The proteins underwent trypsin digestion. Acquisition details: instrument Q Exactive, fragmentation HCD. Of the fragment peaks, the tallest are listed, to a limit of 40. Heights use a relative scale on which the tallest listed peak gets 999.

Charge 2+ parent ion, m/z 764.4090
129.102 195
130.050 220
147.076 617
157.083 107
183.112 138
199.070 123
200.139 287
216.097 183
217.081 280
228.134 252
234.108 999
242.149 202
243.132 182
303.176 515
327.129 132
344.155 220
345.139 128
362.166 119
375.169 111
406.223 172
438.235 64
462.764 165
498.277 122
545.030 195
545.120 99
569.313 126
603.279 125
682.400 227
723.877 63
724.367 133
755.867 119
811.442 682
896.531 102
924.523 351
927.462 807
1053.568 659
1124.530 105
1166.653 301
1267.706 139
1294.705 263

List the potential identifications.
RNVQALEIELQSQ
ID confidence: 99%

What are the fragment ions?
130.05 = y1-NH3 | 147.08 = y1 | 200.14 = int(VQ-CO) | 216.10 = y2-H2O | 217.08 = y2-NH3 | 228.13 = int(VQ) | 234.11 = y2 | 242.15 = int(LQ) | 243.13 = int(LE) | 344.16 = y3-H2O | 345.14 = y3-NH3 | 362.17 = y3 | 406.22 = b7^2+ | 462.76 = b8^2+ | 498.28 = b4 | 569.31 = b5 | 682.40 = b6 | 811.44 = b7 | 896.53 = a8 | 924.52 = b8 | 1053.57 = b9 | 1166.65 = b10 | 1294.71 = b11

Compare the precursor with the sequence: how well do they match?
The m/z should be 764.4099 in theory, so the error is -1.2 ppm.

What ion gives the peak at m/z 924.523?
The annotation at m/z 924.523 is b8, which stands for the first 8 residues (RNVQALEI), charge 1+.